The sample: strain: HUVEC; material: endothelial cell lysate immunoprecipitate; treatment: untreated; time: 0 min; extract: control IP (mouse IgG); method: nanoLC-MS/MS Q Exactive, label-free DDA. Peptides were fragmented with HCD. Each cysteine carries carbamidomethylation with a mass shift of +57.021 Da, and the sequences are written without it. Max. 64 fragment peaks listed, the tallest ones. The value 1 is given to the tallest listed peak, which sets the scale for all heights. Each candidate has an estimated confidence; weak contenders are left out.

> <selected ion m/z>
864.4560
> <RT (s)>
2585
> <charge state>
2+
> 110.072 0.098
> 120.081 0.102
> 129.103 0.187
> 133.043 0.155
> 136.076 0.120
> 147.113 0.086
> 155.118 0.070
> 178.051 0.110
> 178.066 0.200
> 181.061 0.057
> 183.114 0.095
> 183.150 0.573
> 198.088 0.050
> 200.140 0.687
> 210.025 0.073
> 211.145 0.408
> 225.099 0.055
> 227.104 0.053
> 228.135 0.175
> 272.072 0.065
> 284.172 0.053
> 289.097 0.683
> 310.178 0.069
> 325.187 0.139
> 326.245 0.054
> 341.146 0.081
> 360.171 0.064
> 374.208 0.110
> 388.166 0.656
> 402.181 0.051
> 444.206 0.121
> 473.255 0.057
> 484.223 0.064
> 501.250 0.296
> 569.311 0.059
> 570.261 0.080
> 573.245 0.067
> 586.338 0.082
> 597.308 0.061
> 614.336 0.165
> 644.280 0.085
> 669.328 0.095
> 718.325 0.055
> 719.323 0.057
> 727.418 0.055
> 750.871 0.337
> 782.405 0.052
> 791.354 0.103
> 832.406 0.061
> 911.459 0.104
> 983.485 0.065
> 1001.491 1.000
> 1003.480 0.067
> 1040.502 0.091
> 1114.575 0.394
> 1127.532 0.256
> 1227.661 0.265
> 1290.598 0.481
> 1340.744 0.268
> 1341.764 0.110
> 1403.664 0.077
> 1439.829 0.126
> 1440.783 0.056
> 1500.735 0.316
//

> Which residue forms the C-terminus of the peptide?
K = lysine.

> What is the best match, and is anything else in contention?
CQVLLLPLFAECHK
P(correct): 99%

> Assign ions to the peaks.
imm. H at 110.07, imm. F at 120.08, y1-H2O+ at 129.10, a1+ at 133.04, y1+ at 147.11, int. LP-CO at 183.15, int. QV-CO at 200.14, int. LP at 211.15, int. QV at 228.14, b2-NH3+ at 272.07, y2+ at 284.17, b2+ at 289.10, int. VLL at 326.25, a3+ at 360.17, b3+ at 388.17, y3+ at 444.21, a4+ at 473.26, b4-NH3+ at 484.22, b4+ at 501.25, y4+ at 573.25, a5+ at 586.34, b5-NH3+ at 597.31, b5+ at 614.34, y5+ at 644.28, int. PLFAEC at 718.33, b6+ at 727.42, y6+ at 791.35, y8-H2O+ at 983.49, y8+ at 1001.49, y9+ at 1114.58, y10+ at 1227.66, y11+ at 1340.74

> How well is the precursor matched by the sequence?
+4.4 ppm, based on a calculated m/z of 864.4522.

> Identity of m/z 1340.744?
Ion: y11+. m/z: 1340.744. Corresponds to the last 11 residues (LLLPLFAECHK), charge 1+.

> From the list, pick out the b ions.
b2, b3, b4, b5 and b6.

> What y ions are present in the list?
y1, y2, y3, y4, y5, y6, y8, y9, y10 and y11.